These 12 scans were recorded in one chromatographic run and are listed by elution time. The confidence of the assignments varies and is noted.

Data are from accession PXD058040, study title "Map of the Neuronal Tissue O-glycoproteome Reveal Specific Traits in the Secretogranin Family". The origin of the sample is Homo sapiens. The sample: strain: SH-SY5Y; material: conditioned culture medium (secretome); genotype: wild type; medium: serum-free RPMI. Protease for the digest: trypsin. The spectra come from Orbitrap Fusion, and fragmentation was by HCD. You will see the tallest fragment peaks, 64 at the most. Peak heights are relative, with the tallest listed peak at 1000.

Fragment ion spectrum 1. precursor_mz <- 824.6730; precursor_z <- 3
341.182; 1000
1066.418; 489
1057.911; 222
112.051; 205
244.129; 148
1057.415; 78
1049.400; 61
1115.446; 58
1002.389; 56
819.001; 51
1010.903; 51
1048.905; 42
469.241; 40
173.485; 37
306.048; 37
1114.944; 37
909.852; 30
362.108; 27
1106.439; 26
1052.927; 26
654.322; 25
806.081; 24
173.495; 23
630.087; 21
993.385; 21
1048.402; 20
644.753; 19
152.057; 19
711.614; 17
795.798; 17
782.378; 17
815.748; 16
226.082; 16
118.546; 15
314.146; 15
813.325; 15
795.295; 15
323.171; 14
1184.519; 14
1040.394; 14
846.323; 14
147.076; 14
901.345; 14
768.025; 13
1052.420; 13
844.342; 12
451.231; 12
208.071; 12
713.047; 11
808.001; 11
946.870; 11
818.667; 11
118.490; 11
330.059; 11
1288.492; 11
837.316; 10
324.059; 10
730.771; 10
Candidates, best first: {"EDGNEEDKENQGDETQGQQPPQ": 0.90}
Peaks accounted for: y1 = 147.076, y2 = 244.129, y3 = 341.182, y4 = 469.241, y6 = 654.322, y7 = 782.378, y11 = 1184.519, b11 = 1288.492, b11 2+ = 644.753, b13 2+ = 730.771, b14 2+ = 795.295, b16 2+ = 909.852, b18 2+ = 1002.389, b19 2+ = 1066.418, b20 2+ = 1114.944, y3-H2O = 323.171, y4-H2O = 451.231, b18-H2O 2+ = 993.385, b19-H2O 2+ = 1057.415, b19-NH3 2+ = 1057.911, b20-NH3 2+ = 1106.439, precursor-H2O 3+ = 818.667, precursor-NH3 3+ = 819.001, internal QGQ = 314.146, b14 2+ 13C = 795.798, b20 2+ 13C = 1115.446

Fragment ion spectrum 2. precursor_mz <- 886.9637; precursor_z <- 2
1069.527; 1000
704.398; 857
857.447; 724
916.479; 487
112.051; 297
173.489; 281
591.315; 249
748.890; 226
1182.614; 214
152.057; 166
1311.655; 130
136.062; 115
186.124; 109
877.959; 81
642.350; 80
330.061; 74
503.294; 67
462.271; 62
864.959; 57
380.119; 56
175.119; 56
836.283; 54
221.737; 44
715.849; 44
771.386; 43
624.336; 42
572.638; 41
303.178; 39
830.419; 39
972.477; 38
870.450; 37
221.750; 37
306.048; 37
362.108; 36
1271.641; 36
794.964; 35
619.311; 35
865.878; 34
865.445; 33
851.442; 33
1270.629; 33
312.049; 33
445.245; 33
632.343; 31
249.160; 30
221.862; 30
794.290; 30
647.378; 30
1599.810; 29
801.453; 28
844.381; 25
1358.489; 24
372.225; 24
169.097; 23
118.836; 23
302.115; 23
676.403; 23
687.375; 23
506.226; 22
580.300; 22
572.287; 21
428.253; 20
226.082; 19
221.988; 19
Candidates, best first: not identified

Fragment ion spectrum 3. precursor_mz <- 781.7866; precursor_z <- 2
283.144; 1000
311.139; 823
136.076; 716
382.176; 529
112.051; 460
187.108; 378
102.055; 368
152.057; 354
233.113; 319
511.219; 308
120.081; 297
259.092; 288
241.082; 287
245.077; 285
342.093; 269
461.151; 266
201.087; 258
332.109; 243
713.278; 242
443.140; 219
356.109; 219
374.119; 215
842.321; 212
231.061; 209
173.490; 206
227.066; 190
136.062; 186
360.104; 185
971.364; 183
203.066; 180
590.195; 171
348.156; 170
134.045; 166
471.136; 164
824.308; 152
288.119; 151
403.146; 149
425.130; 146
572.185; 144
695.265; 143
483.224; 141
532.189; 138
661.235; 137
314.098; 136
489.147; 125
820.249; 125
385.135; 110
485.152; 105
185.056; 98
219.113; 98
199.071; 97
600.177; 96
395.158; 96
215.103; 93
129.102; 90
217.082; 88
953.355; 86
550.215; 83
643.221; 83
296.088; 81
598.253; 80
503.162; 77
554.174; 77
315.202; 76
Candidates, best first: {"YFAESDEEEDDVD": 0.99}
Peaks accounted for: y1 = 134.045, y2 = 233.113, b2 = 311.139, b3 = 382.176, b4 = 511.219, b5 = 598.253, b6 = 713.278, b7 = 842.321, b8 = 971.364, y2-H2O = 215.103, b6-H2O = 695.265, b7-H2O = 824.308, b8-H2O = 953.355, a2 = 283.144, a4 = 483.224, internal AES = 288.119, internal ESD-H2O = 314.098, internal ESD = 332.109, internal EDD-H2O = 342.093, internal FAE = 348.156, internal DEE-H2O = 356.109, internal EDD = 360.104, internal DEE = 374.119, internal AESD = 403.146, internal ESDE = 461.151, internal EEDD = 489.147, internal DEEE = 503.162, immonium E = 102.055, immonium F = 120.081, immonium Y = 136.076

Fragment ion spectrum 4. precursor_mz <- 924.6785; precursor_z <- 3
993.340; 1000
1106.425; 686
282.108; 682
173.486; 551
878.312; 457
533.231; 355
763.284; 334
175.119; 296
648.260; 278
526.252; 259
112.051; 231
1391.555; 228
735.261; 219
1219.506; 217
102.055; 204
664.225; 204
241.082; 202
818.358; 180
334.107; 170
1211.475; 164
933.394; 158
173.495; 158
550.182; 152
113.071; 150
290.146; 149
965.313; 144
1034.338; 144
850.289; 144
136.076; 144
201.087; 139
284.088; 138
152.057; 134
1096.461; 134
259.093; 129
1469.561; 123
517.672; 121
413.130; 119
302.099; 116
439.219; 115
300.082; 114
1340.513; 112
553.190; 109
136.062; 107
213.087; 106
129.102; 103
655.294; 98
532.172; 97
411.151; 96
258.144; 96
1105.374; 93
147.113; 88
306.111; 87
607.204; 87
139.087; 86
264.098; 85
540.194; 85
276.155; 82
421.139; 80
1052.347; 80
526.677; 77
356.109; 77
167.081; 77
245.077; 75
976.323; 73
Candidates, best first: {"[+57.0215]-M[+15.9949]ESEGGADDSAEEGDLLDDDDNEDR": 0.70}
Peaks accounted for: y1 = 175.119, y2 = 290.146, y4 = 533.231, y5 = 648.260, y6 = 763.284, y7 = 878.312, y8 = 993.340, y9 = 1106.425, y10 = 1219.506, y12 = 1391.555, b2 = 334.107, b3 = 421.139, b4 = 550.182, b5 = 607.204, b6 = 664.225, b7 = 735.261, b8 = 850.289, b9 = 965.313, b10 = 1052.347, b4-H2O = 532.172, b10-H2O = 1034.338, b11-H2O = 1105.374, a2 = 306.111, internal AE = 201.087, internal EE-H2O = 241.082, internal ED = 245.077, internal EE = 259.093, internal ADD = 302.099, immonium E = 102.055

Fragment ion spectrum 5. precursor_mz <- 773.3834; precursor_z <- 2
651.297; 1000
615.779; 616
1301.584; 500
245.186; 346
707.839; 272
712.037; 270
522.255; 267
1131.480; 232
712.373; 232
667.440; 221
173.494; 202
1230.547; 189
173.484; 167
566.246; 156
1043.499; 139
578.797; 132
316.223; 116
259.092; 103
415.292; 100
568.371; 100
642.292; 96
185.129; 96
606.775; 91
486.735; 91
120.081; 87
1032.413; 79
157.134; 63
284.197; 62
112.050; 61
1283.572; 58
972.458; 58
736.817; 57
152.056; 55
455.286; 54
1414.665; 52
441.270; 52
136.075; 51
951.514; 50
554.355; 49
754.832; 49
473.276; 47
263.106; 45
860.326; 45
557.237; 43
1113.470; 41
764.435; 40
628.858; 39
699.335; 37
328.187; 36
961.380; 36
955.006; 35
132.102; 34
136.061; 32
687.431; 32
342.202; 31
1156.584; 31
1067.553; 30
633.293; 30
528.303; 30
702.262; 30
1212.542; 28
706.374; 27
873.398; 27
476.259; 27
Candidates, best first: {"EEPGSDSGTTAVVALI": 0.99}
Peaks accounted for: y1 = 132.102, y2 = 245.186, y3 = 316.223, y4 = 415.292, b2 = 259.092, b7 = 702.262, b9 = 860.326, b10 = 961.380, b11 = 1032.413, b12 = 1131.480, b13 = 1230.547, b14 = 1301.584, b15 = 1414.665, b12-H2O = 1113.470, b13-H2O = 1212.542, b14-H2O = 1283.572, internal VAL = 284.197

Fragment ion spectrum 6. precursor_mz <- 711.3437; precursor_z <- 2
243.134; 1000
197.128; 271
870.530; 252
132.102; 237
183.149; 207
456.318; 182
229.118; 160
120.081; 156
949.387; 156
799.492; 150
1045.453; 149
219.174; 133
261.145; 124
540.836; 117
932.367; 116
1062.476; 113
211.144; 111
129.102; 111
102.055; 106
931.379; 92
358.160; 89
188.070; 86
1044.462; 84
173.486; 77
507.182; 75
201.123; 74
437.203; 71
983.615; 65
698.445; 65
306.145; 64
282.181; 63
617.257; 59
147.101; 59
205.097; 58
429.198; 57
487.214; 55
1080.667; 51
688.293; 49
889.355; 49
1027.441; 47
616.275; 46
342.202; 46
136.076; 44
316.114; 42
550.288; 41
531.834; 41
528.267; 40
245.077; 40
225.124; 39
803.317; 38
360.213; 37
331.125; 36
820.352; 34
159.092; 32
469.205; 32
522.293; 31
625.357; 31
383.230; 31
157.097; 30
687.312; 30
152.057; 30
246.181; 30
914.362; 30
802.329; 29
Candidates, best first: {"GVDNTFADELVEL": 0.99}
Peaks accounted for: y1 = 132.102, y2 = 261.145, y3 = 360.213, b2 = 157.097, b5 = 487.214, b8 = 820.352, b9 = 949.387, b10 = 1062.476, y2-H2O = 243.134, y3-H2O = 342.202, b5-H2O = 469.205, b6-H2O = 616.275, b6-NH3 = 617.257, b7-H2O = 687.312, b7-NH3 = 688.293, b8-H2O = 802.329, b8-NH3 = 803.317, b9-H2O = 931.379, b9-NH3 = 932.367, b10-H2O = 1044.462, b10-NH3 = 1045.453, a2 = 129.102, internal VE-CO = 201.123, internal VE = 229.118, internal DE = 245.077, internal ADE = 316.114, internal DNT = 331.125, internal DEL = 358.160, internal ADEL = 429.198, immonium E = 102.055, immonium F = 120.081

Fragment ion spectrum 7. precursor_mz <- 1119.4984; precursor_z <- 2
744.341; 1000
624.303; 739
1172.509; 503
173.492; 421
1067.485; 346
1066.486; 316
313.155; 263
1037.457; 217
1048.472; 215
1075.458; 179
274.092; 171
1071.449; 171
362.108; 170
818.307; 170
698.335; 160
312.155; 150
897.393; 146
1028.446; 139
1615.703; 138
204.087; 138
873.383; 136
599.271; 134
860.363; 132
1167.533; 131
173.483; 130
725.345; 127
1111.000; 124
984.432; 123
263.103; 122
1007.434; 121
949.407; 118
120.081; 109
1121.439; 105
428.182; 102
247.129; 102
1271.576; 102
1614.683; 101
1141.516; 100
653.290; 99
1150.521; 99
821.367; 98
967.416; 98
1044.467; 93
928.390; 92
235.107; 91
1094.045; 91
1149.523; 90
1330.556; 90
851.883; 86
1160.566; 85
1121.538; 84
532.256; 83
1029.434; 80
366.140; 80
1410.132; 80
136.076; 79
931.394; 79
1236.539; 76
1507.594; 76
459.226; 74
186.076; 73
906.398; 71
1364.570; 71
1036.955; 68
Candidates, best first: {"YWTVGSDSAVTSSGDTPVDFF": 0.90}
Peaks accounted for: y2 = 313.155, y3 = 428.182, y5 = 624.303, y6 = 725.345, y8 = 897.393, y9 = 984.432, y11 = 1172.509, y12 = 1271.576, b9 = 967.416, b10 = 1066.486, b11 = 1167.533, b16 = 1614.683, b4-H2O = 532.256, b9-H2O = 949.407, b10-H2O = 1048.472, b11-H2O = 1149.523, internal PVD = 312.155, internal PVDF = 459.226, immonium F = 120.081, immonium Y = 136.076, b10 13C = 1067.485, b11-H2O 13C = 1150.521

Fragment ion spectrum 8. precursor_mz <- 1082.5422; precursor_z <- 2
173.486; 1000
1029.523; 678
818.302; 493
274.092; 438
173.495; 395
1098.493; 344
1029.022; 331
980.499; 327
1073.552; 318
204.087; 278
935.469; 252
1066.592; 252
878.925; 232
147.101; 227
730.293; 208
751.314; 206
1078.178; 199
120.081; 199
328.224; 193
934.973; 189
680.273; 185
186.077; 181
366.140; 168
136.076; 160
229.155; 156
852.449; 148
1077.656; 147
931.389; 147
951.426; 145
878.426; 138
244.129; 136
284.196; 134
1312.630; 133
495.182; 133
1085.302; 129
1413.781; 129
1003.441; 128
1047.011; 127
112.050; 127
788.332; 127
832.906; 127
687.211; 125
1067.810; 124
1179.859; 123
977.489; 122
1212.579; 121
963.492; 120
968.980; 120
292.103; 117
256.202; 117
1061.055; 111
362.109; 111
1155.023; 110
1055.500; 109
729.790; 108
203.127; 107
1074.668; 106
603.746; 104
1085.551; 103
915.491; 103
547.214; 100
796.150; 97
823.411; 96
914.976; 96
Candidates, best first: {"QVEGKNPVTIFSLATNEMW": 0.70}
Peaks accounted for: y5 = 680.273, y6 = 751.314, y8 = 951.426, y9 = 1098.493, y11 = 1312.630, y17 2+ = 968.980, b8 = 852.449, b10 = 1066.592, b13 = 1413.781, b17 2+ = 914.976, b18 2+ = 980.499, precursor-H2O 2+ = 1073.552, immonium F = 120.081

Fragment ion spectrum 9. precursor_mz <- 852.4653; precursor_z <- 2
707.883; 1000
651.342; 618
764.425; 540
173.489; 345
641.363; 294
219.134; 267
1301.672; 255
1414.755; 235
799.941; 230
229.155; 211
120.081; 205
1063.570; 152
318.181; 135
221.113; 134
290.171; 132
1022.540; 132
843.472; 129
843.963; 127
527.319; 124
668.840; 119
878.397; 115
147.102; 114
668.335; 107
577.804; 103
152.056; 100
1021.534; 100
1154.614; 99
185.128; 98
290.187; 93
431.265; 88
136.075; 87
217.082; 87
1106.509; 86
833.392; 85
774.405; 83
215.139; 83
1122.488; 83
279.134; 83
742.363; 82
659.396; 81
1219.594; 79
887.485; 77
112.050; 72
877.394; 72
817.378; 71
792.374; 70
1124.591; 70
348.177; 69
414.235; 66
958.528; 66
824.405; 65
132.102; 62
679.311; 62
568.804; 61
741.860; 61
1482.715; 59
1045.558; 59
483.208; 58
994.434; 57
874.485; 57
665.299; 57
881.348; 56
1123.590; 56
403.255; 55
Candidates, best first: {"TLAQLNPESSLFIIAS": 0.90}
Peaks accounted for: y3 = 290.171, y4 = 403.255, y10 = 1063.570, b2 = 215.139, b4 = 414.235, b5 = 527.319, b6 = 641.363, b11 = 1154.614, b12 = 1301.672, b13 = 1414.755, y10-H2O = 1045.558, immonium F = 120.081

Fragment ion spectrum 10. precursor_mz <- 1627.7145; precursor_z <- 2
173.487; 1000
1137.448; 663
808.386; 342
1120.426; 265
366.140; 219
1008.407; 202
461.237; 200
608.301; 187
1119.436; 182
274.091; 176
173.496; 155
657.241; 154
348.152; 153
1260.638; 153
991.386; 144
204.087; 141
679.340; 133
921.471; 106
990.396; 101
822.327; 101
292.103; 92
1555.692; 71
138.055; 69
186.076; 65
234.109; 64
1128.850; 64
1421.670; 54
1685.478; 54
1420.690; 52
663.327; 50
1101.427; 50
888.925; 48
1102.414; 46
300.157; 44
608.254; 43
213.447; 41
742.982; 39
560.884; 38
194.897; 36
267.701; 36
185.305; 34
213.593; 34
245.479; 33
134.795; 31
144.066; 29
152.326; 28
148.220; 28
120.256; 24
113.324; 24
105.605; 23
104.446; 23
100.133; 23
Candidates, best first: {"GFTDADNTWEPEENLDC[+57.0215]PELIEAFLNSQ": 0.90}
Peaks accounted for: y2 = 234.109, y3 = 348.152, y4 = 461.237, y5 = 608.301, y6 = 679.340, y7 = 808.386, y8 = 921.471, y11 = 1260.638, y12 = 1420.690, b8 = 822.327, b9 = 1008.407, b10 = 1137.448, b9-H2O = 990.396, b9-NH3 = 991.386, b10-H2O = 1119.436, b10-NH3 = 1120.426

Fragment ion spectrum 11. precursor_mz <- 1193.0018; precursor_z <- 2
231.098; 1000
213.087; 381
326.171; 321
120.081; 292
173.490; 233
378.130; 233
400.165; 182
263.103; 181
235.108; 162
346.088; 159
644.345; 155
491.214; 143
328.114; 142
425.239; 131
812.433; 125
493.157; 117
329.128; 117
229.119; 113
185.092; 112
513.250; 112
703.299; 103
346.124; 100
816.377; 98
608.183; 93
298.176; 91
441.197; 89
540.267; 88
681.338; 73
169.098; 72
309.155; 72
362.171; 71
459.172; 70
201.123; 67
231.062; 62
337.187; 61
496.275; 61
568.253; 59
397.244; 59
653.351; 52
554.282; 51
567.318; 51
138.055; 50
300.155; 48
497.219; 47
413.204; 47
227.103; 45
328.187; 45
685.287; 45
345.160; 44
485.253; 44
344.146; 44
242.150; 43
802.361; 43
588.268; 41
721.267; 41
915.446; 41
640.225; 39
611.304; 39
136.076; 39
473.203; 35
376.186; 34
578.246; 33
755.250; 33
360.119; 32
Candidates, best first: {"LDFDPDIVAALDDDFDFDDPD": 0.90}
Peaks accounted for: y2 = 231.098, y3 = 346.124, b2 = 229.119, b3 = 376.186, b4 = 491.214, b5 = 588.268, b6 = 703.299, b7 = 816.377, b8 = 915.446, y2-H2O = 213.087, y3-H2O = 328.114, b4-H2O = 473.203, b6-H2O = 685.287, a2 = 201.123, internal VAA = 242.150, internal ALD = 300.155, internal PDI = 326.171, internal DIV = 328.187, internal LDD = 344.146, internal DDD = 346.088, internal DFD = 378.130, internal PDIV = 425.239, internal DPDI = 441.197, internal LDDD = 459.172, internal DDDF = 493.157, internal PDIVA = 496.275, internal PDIVAA = 567.318, immonium F = 120.081

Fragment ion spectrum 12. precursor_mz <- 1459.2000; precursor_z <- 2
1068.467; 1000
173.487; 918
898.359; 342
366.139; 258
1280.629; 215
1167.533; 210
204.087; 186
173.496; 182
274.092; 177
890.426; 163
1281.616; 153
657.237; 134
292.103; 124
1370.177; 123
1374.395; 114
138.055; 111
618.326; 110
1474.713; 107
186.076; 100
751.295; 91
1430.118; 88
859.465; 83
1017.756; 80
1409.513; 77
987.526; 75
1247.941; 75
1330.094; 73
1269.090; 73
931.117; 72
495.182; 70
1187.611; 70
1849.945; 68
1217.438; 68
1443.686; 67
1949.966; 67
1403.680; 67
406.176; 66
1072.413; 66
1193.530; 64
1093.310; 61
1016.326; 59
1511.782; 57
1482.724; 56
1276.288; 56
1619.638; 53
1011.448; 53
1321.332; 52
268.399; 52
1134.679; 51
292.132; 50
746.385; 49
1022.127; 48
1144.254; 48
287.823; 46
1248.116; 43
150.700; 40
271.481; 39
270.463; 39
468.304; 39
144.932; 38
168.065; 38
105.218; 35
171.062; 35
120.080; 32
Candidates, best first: {"FQSAAIGALQEASEAYLVGLFEDTNLC[+57.0215]": 0.99}
Peaks accounted for: y2 = 292.132, y3 = 406.176, y6 = 751.295, y7 = 898.359, y8 = 1011.448, y9 = 1068.467, y10 = 1167.533, y11 = 1280.629, y12 = 1443.686, b6 = 618.326, b8 = 746.385, b9 = 859.465, b10 = 987.526, b12 = 1187.611, b14 = 1403.680, b15 = 1474.713, b18 = 1849.945, immonium F = 120.080